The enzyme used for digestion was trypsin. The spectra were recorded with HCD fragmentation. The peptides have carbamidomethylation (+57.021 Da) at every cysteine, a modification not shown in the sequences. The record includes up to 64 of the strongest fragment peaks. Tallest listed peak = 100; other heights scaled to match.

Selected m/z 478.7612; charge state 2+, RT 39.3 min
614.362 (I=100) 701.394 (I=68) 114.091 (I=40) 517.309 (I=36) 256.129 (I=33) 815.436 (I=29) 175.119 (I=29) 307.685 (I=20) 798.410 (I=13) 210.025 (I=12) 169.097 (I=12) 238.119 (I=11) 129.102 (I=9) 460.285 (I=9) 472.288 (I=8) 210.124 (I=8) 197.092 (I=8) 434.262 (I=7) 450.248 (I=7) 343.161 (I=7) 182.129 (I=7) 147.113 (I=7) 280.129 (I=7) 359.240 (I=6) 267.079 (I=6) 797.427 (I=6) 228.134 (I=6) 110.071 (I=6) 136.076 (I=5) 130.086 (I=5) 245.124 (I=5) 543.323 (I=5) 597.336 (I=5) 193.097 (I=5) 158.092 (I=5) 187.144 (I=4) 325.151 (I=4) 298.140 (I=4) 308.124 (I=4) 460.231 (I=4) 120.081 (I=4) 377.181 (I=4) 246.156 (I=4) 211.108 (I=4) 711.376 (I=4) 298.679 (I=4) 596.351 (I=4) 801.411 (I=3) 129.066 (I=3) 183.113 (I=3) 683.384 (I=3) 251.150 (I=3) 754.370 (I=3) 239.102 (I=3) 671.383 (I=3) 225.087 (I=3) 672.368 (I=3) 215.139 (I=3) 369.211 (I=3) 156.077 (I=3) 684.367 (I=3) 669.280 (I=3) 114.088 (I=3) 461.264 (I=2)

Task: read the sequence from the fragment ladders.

The neutral mass is 955.508 Da for the 2+ precursor at m/z 478.7612.

Start at 19.018 (water plus a proton) and follow the y series from the C-terminus:
y1 175.119: +156.101 = R
y2 246.156: +71.037 = A
y3 359.240: +113.084 = L/I
y4 460.285: +101.045 = T
y5 517.309: +57.024 = G
y6 614.362: +97.053 = P
y7 701.394: +87.032 = S
y8 815.436: +114.042 = N
Last y -> MH+ (whole peptide): 141.08 = V with the terminal +42.01

Stepping through the b ions from the N-terminus, beginning from a proton (1.007):
b 256.129: +255.122 = residues left unassigned
b 343.161: +87.032 = S

Record: peptide (+42.01)-VNSPGTLAR, matched; mass 955.509 Da, calculated. The mass differences alone cannot distinguish L from I.

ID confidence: very strong, 99%
Labelled peaks: 614.362 is y6 | 701.394 is y7 | 114.091 is a1 | 517.309 is y5 | 256.129 is b2 | 815.436 is y8 | 175.119 is y1 | 307.685 is y6(2+) | 798.410 is y8-NH3 | 238.119 is b2-H2O | 460.285 is y4 | 343.161 is b3 | 359.240 is y3 | 797.427 is y8-H2O | 228.134 is a2 | 597.336 is y6-NH3 | 158.092 is y1-NH3 | 187.144 is internal TL-CO | 325.151 is b3-H2O | 246.156 is y2 | 298.679 is y6-H2O(2+) | 596.351 is y6-H2O | 683.384 is y7-H2O | 239.102 is b2-NH3 | 215.139 is internal TL | 369.211 is internal PGTL | 684.367 is y7-NH3